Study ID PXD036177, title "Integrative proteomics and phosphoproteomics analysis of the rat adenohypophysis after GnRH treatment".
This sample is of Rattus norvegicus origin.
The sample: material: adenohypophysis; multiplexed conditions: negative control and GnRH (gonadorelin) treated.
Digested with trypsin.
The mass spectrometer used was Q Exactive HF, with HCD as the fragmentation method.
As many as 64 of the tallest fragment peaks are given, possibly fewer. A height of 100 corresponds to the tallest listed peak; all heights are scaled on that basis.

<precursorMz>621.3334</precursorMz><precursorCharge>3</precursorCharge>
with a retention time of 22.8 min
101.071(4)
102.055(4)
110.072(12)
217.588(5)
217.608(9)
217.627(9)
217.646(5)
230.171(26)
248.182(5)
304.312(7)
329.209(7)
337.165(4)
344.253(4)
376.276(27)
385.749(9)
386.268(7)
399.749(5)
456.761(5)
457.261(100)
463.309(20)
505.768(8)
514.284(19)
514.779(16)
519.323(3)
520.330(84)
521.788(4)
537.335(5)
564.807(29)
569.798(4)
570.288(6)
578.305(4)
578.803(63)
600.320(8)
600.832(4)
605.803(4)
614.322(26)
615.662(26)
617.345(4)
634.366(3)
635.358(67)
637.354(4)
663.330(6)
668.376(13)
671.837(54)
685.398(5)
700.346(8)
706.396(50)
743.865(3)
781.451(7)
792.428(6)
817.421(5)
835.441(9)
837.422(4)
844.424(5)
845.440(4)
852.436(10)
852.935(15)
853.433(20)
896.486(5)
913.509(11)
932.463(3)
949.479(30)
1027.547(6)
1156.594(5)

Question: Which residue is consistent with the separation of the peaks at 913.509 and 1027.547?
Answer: Difference 114.038, in line with asparagine (N) (residue mass 114.043).

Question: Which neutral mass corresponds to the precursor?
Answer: M = (m/z − 1.00728) × 3 = 1860.978 Da.

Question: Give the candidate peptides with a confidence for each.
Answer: [+229.1629]-RPAMLDNEADGSK[+229.1629] (0.99)

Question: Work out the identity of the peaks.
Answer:
376.276  y1
463.309  y2
520.330  y3
635.358  y4
706.396  y5
835.441  y6
949.479  y7
386.268  b1
685.398  b4
399.749  b5²⁺
913.509  b6
457.261  b6²⁺
1027.547  b7
514.284  b7²⁺
1156.594  b8
578.803  b8²⁺
614.322  b9²⁺
671.837  b10²⁺
700.346  b11²⁺
743.865  b12²⁺
617.345  y4-H2O
817.421  y6-H2O
932.463  y7-NH3
537.335  b3-NH3
668.376  b4-NH3
781.451  b5-NH3
896.486  b6-NH3
505.768  b7-NH3²⁺
569.798  b8-H2O²⁺
570.288  b8-NH3²⁺
605.803  b9-NH3²⁺
663.330  b10-NH3²⁺
615.662  parent-NH3³⁺
102.055  E immonium
230.171  tag ion

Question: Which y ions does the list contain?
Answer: y1, y2, y3, y4, y5, y6 and y7.

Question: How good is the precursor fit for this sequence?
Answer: The calculated m/z comes out at 621.3329, for an error of +0.8 ppm.

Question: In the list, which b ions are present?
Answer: b1, b4, b5, b6, b7, b8, b9, b10, b11 and b12.

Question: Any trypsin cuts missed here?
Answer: None present.